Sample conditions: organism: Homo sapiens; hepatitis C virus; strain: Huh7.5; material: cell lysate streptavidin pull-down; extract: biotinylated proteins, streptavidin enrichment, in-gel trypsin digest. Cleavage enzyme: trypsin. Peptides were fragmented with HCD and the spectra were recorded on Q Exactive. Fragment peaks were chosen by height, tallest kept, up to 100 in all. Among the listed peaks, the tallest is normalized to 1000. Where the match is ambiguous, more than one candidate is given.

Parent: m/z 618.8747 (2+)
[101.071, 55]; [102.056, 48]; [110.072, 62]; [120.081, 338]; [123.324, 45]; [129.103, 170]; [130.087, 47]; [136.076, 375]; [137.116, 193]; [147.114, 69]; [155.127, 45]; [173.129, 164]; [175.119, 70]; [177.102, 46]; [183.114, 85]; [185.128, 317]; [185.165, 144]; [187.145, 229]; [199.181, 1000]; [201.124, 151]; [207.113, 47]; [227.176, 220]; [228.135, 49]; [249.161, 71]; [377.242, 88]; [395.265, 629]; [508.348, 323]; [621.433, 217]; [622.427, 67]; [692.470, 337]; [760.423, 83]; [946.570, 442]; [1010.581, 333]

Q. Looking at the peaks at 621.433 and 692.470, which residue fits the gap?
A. A difference of 71.037 is observed; it matches alanine (A), residue mass 71.037.

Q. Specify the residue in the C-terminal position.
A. Residue: arginine (R).

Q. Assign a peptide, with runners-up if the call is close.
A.
1) LIGNM(ox)ALLPIR(+10): secure, 99%

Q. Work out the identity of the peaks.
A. 185.128 [y1], 199.181 [a2], 227.176 [b2], 395.265 [y3], 508.348 [y4], 621.433 [y5], 692.470 [y6], 946.570 [y9-CH4SO]

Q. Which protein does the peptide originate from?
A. Actin-related protein 2/3 complex subunit 3 (ARPC3, O15145, Homo sapiens), residues 15 to 25.

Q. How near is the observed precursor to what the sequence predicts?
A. The calculated m/z comes out at 618.8722, for an error of +4.0 ppm.

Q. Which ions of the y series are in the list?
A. y1, y3, y4, y5 and y6.

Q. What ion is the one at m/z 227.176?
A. mz=227.176; ion=b2; description=the first 2 residues (LI), charge 1+